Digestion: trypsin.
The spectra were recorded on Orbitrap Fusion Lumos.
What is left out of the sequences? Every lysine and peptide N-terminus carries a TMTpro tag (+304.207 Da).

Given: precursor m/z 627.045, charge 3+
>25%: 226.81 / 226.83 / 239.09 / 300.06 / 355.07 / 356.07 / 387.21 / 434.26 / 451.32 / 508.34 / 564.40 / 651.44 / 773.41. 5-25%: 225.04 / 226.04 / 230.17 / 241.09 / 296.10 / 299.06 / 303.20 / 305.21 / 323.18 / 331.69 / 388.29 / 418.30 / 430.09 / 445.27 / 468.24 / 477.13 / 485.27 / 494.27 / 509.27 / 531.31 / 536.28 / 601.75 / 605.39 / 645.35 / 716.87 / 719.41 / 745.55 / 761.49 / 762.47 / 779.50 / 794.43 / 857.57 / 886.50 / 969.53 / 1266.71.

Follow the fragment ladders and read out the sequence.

A precursor at m/z 627.045 with charge 3+ means a neutral mass of 1878.113 Da.

y-ion series, C-terminus onward, starting at 19.018 (water plus a proton):
y1 451.32: +432.30 = K(+304.21)
y2 564.40: +113.08 = L/I
y3 651.44: +87.04 = S
y4 779.50: +128.06 = Q
Interval from the last y ion to the full peptide (MH+): 1099.62 = a gap, left open

With a proton (1.007) as the starting point, the b ladder from the N-terminus reads:
b1 434.26: +433.25 = E with the terminal +304.21
b2 531.31: +97.05 = P
b3 645.35: +114.04 = N
b4 773.41: +128.06 = Q
b5 886.50: +113.09 = L/I

Given the precursor mass, the b ion at 886.50 and the y ion at 779.50 break bonds that are 214.13 apart: possibly L/I + T (order not shown)

Together the steps give EPNQL{214.13}QSLK, with each open stretch written as its mass. L = Leu or Ile.

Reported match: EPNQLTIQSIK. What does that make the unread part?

- TI: calculated 214.132, observed 214.13
Whole peptide: calculated 1878.107 Da, measured 1878.113.

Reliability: 0.99
Peak assignments:
451.32,y1
564.40,y2
651.44,y3
779.50,y4
434.26,b1
531.31,b2
645.35,b3
773.41,b4
886.50,b5
761.49,y4-H2O
762.47,y4-NH3
969.53,b6-H2O
305.21,intact tag